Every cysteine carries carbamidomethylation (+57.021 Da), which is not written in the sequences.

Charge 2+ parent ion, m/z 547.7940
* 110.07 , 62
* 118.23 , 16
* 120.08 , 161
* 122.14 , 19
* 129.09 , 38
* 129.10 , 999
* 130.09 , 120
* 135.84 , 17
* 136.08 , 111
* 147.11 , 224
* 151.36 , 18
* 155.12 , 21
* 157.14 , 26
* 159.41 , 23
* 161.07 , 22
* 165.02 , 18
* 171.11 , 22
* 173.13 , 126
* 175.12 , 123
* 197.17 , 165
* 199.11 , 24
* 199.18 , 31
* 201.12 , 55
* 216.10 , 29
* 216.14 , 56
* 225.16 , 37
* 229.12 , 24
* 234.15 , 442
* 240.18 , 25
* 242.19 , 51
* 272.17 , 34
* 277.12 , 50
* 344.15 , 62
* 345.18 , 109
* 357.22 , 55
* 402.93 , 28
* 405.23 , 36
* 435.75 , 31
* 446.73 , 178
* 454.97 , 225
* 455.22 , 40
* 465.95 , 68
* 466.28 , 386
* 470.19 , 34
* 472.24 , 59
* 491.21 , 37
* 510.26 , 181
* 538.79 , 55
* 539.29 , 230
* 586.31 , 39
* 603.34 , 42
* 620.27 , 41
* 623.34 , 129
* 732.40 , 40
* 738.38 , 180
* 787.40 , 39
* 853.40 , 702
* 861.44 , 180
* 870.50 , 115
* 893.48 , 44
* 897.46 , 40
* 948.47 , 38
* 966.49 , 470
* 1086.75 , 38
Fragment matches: 147.11 (y1 +K), 234.15 (y2 +S), 510.26 (y4 +FE), 623.34 (y5 +I), 738.38 (y6 +D), 853.40 (y7 +D), 966.49 (y8 +I), 242.19 (b2 +KI), 357.22 (b3 +D), 472.24 (b4 +D), 732.40 (b6 +IF), 861.44 (b7 +E), 948.47 (b8 +S), 129.10 (y1-18), 130.09 (y1-17), 216.14 (y2-18), 345.18 (y3-18), 225.16 (b2-17), 538.79 (precursor-18^2), 539.29 (precursor-17^2), 201.12 (int. ID-28), 229.12 (int. ID), 277.12 (int. FE), 344.15 (int. IDD), 491.21 (int. DDIF), 120.08 (F immonium)
Interpretation: KIDDIFESK - secure
Mods: none | Precursor mass error: +7.2 ppm | Protein match: DENN domain-containing protein 2C (DENND2C, Q68D51) | Species: Homo sapiens | Neutral mass: 1093.573 Da | Residues whose order the peaks leave open: none

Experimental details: Organism: Homo sapiens. Precursors were fragmented using HCD.